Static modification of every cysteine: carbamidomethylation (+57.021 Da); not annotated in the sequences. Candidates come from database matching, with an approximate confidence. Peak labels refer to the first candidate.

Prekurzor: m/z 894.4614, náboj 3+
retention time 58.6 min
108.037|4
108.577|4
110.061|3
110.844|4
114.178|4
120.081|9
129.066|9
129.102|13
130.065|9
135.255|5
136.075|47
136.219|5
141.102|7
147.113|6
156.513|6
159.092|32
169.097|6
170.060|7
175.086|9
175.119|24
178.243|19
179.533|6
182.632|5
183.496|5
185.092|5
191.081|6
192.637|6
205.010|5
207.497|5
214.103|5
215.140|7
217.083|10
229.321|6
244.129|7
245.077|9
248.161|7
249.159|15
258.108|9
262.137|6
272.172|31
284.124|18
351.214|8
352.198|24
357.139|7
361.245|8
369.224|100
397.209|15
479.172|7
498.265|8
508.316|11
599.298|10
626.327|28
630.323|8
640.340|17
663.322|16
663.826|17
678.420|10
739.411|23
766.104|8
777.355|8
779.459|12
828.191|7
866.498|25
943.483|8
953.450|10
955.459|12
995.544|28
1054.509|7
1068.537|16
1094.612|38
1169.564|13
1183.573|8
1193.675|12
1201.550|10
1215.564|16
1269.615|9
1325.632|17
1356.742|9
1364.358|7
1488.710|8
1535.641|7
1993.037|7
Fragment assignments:
mz,ion
147.113,y1 +K
248.161,y2 +T
361.245,y3 +L
508.316,y4 +F
678.420,y6 +GL
779.459,y7 +T
866.498,y8 +S
995.544,y9 +E
1094.612,y10 +V
1193.675,y11 +V
1356.742,y12 +Y
169.097,b2 +PA
284.124,b3 +D
397.209,b4 +L
955.459,b8
1068.537,b9 +I
1325.632,b12 +GAE
663.322,b12++
1488.710,b13 +Y
129.102,y1-H2O
141.102,a2
258.108,internal GAE
120.081,imm(F)
136.075,imm(Y)
159.092,imm(W)
663.826,b12++ isotope
Top candidate: PADLKWDEIGAEYVVESTGLFLTK 0.99
Modified residues: none
Chemical formula: C124H189N27O39
Precursor error: -0.5 ppm
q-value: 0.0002
Observed mass: 2680.362 Da
Cleavage: one end was not made by the enzyme

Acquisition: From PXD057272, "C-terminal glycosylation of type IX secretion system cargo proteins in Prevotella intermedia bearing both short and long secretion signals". In terms of species, the sample is from Prevotella intermedia ATCC 25611 = DSM 20706. Conditions of this sample: strain: ATCC 25611; medium: brain-heart infusion and tryptic soy broth with hemin, vitamin K and cysteine; time: 24 h growth. Cleaved with trypsin. Instrument for these spectra: Orbitrap Fusion Lumos.